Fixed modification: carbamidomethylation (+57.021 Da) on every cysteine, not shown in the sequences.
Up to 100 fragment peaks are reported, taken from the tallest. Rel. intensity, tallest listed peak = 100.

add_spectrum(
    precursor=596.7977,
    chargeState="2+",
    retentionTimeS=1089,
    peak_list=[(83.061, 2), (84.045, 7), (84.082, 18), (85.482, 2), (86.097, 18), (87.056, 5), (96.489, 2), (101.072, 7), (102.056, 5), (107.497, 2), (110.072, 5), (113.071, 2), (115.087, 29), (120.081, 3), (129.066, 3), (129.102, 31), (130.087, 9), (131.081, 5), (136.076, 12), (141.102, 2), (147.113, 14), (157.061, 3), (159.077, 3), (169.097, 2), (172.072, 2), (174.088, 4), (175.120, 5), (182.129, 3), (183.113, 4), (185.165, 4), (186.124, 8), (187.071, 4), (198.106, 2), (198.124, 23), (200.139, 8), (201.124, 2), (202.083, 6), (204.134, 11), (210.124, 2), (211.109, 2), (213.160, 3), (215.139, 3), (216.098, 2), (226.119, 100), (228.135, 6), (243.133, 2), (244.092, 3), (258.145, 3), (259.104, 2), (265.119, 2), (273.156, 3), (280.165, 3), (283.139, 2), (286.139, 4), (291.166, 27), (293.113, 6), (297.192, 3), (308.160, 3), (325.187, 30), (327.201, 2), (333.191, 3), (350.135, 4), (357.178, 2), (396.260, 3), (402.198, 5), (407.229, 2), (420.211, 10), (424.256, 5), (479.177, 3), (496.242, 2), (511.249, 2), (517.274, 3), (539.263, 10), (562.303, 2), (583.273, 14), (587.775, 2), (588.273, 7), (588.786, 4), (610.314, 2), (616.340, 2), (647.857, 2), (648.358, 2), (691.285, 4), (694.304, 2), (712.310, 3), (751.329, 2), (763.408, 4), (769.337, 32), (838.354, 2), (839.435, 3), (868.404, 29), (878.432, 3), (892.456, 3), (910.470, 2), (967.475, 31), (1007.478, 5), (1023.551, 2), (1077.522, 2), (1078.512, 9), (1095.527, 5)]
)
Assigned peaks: E-H2O immonium at 84.05, K-NH3 immonium at 84.08, Q immonium at 101.07, E immonium at 102.06, y1-H2O at 129.10, y1-NH3 at 130.09, Y immonium at 136.08, y1 at 147.11, internal GE-CO at 159.08, y2-H2O at 186.12, internal GE at 187.07, a2 at 198.12, internal QV-CO at 200.14, y2 at 204.13, b2 at 226.12, internal QV at 228.14, internal EY-CO at 265.12, y3-H2O at 273.16, internal VGE at 286.14, y3 at 291.17, internal EY at 293.11, a3 at 297.19, b3-NH3 at 308.16, b3 at 325.19, internal QVV at 327.20, internal GEY at 350.14, a4 at 396.26, y4-H2O at 402.20, b4-NH3 at 407.23, y4 at 420.21, b4 at 424.26, internal GEYE at 479.18, y10-H2O++ at 539.26, y5 at 583.27, b6 at 610.31, y6-H2O at 694.30, y6 at 712.31, y7-H2O at 751.33, y7 at 769.34, y8 at 868.40, y9 at 967.48, y10-H2O at 1077.52, y10-NH3 at 1078.51, y10 at 1095.53
Call: PQVVGEYESGK, probability 0.99
Formula: C52H81N13O19
Calculated monoisotopic mass: 1191.5772 Da
Share of listed intensity explained: 72%
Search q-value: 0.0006
Order not fixed by the main ion series: none

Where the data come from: The digesting enzyme was trypsin. Fragment ions were generated by HCD.